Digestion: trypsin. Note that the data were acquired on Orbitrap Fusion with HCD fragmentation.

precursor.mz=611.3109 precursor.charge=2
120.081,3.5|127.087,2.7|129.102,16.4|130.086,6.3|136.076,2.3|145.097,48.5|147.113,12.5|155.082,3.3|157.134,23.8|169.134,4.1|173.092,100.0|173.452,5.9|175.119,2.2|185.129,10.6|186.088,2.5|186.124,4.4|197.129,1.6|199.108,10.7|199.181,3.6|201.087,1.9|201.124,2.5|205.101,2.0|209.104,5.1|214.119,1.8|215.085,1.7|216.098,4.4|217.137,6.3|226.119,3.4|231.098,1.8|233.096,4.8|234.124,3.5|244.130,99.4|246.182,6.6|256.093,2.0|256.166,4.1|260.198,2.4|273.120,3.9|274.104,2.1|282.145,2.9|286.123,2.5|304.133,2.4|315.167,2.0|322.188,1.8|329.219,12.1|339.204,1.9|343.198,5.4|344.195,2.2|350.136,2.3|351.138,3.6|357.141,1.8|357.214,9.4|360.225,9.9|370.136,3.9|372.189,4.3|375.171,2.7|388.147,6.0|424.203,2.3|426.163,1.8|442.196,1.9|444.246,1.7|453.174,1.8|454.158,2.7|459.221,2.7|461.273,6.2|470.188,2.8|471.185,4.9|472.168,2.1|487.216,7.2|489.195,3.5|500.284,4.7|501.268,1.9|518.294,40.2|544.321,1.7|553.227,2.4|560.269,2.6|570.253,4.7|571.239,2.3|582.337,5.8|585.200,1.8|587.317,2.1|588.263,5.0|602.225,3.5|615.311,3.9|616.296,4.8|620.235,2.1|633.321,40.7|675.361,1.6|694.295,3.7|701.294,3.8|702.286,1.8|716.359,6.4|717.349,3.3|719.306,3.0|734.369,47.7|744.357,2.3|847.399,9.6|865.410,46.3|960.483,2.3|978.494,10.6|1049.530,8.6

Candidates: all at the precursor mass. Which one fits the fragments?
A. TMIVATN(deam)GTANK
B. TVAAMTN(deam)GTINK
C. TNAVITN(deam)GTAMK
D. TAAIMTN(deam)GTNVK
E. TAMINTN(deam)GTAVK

D
How many b and y ions does each candidate match? 2 for A, 3 for B, 2 for C, 13 for D and 5 for E.

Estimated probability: 99%
Peaks accounted for: 147.113 -> y1+, 246.182 -> y2+, 360.225 -> y3+, 461.273 -> y4+, 518.294 -> y5+, 633.321 -> y6+, 734.369 -> y7+, 865.410 -> y8+, 978.494 -> y9+, 1049.530 -> y10+, 173.092 -> b2+, 244.130 -> b3+, 357.214 -> b4+, 129.102 -> y1-H2O+, 130.086 -> y1-NH3+, 343.198 -> y3-NH3+, 444.246 -> y4-NH3+, 500.284 -> y5-H2O+, 501.268 -> y5-NH3+, 615.311 -> y6-H2O+, 616.296 -> y6-NH3+, 716.359 -> y7-H2O+, 717.349 -> y7-NH3+, 847.399 -> y8-H2O+, 424.203 -> y8-H2O++, 960.483 -> y9-H2O+, 155.082 -> b2-H2O+, 226.119 -> b3-H2O+, 339.204 -> b4-H2O+, 145.097 -> a2+, 329.219 -> a4+, 157.134 -> AI-CO internal, 185.129 -> AI internal, 186.124 -> NV-CO internal, 205.101 -> MT-CO internal, 214.119 -> NV internal, 215.085 -> MT-H2O internal, 216.098 -> TN internal, 233.096 -> MT internal, 256.093 -> TN(deam)G-H2O internal, 256.166 -> AAI internal, 273.120 -> GTN internal, 274.104 -> TN(deam)G internal, 315.167 -> TNV internal, 372.189 -> GTNV internal, 388.147 -> N(deam)GTN internal